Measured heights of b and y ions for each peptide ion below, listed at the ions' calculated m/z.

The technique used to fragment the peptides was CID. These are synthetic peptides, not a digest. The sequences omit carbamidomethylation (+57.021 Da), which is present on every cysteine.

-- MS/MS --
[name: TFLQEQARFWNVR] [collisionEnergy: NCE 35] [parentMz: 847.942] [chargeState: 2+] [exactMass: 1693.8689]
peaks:
249.1234 = 106 [b2]
274.1874 = 113 [y2]
362.2074 = 96 [b3]
388.2303 = 269 [y3]
439.2432 = 61 [y6^2]
474.7617 = 56 [y7^2]
490.2660 = 96 [b4]
538.7911 = 545 [y8^2]
561.2905 = 86 [b9^2]
574.3096 = 639 [y4]
603.3123 = 211 [y9^2]
619.3086 = 245 [b5]
667.3416 = 158 [y10^2]
711.3517 = 168 [b11^2]
721.3780 = 999 [y5]
723.8837 = 224 [y11^2]
747.3672 = 112 [b6]
797.4178 = 235 [y12^2]
818.4043 = 306 [b7]
877.4791 = 68 [y6]
948.5162 = 99 [y7]
974.5054 = 392 [b8]
1076.5748 = 110 [y8]
1121.5739 = 310 [b9]
1205.6174 = 54 [y9]
1307.6531 = 386 [b10]
1333.6760 = 21 [y10]
1421.6960 = 326 [b11]
1446.7600 = 9 [y11]
1520.7645 = 374 [b12]

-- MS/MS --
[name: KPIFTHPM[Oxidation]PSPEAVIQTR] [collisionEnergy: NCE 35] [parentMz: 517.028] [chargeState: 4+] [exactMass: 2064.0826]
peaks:
170.1232 = 3 [b3^2]
175.1190 = 30 [y1]
202.6162 = 6 [y3^2]
226.1550 = 6 [b2]
242.1429 = 34 [b6^3]
259.1583 = 158 [y4^2]
274.4938 = 35 [b7^3]
276.1666 = 72 [y2]
294.1812 = 1 [b5^2]
308.6925 = 85 [y5^2]
323.5056 = 1 [b8^3]
339.2391 = 3 [b3]
344.2110 = 35 [y6^2]
355.8565 = 1 [b9^3]
384.8672 = 6 [b10^3]
404.2252 = 367 [y3]
408.7323 = 8 [y7^2]
411.2371 = 13 [b7^2]
417.2181 = 11 [b11^3]
457.2587 = 14 [y8^2]
460.2323 = 65 [b12^3]
493.5855 = 9 [y13^3]
549.3011 = 9 [y10^2]
576.2909 = 5 [y15^3]
576.7972 = 59 [b10^2]
597.3151 = 7 [b16^3]
613.9856 = 6 [y16^3]
616.3777 = 66 [y5]
625.3235 = 7 [b11^2]
630.9976 = 23 [b17^3]
646.3365 = 55 [y17^3]
671.3452 = 1 [y12^2]
687.4148 = 32 [y6]
689.8448 = 255 [b12^2]
724.4141 = 8 [b6]
725.3634 = 999 [b13^2]
739.8746 = 4 [y13^2]
774.8976 = 502 [b14^2]
790.3985 = 6 [y14^2]
816.4574 = 3 [y7]
821.4669 = 2 [b7]
863.9327 = 1 [y15^2]
895.4689 = 1 [b16^2]
913.5101 = 1 [y8]
920.4747 = 1 [y16^2]
945.9927 = 1 [b17^2]
968.5023 = 1 [b8]
1152.5870 = 1 [b10]
1378.6824 = 1 [b12]

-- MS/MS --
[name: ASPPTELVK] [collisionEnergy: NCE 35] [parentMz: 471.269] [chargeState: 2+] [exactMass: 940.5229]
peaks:
147.1128 = 1 [y1]
159.0764 = 12 [b2]
246.1812 = 1 [y2]
256.1292 = 1 [b3]
353.1819 = 1 [b4]
359.2653 = 1 [y3]
392.2342 = 999 [y7^2]
435.7502 = 8 [y8^2]
454.2296 = 1 [b5]
488.3079 = 1 [y4]
583.2722 = 1 [b6]
589.3555 = 1 [y5]
686.4083 = 16 [y6]
696.3563 = 1 [b7]
783.4611 = 76 [y7]
795.4247 = 5 [b8]
870.4931 = 1 [y8]

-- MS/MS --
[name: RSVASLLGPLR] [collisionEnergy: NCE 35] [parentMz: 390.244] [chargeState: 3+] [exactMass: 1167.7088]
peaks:
172.1080 = 1 [b3^2]
175.1190 = 45 [y1]
193.1315 = 29 [y3^2]
221.6423 = 50 [y4^2]
244.1404 = 4 [b2]
251.1426 = 7 [b5^2]
278.1843 = 174 [y5^2]
288.2030 = 12 [y2]
307.6847 = 119 [b6^2]
334.7263 = 24 [y6^2]
343.2088 = 6 [b3]
364.2267 = 999 [b7^2]
378.2423 = 24 [y7^2]
385.2558 = 172 [y3]
392.7374 = 1 [b8^2]
413.7609 = 2 [y8^2]
414.2459 = 10 [b4]
441.2638 = 6 [b9^2]
442.2773 = 827 [y4]
463.2951 = 25 [y9^2]
497.8058 = 3 [b10^2]
501.2780 = 51 [b5]
506.8111 = 3 [y10^2]
555.3613 = 126 [y5]
614.3621 = 338 [b6]
668.4454 = 1 [y6]
727.4461 = 15 [b7]
784.4676 = 5 [b8]
881.5203 = 1 [b9]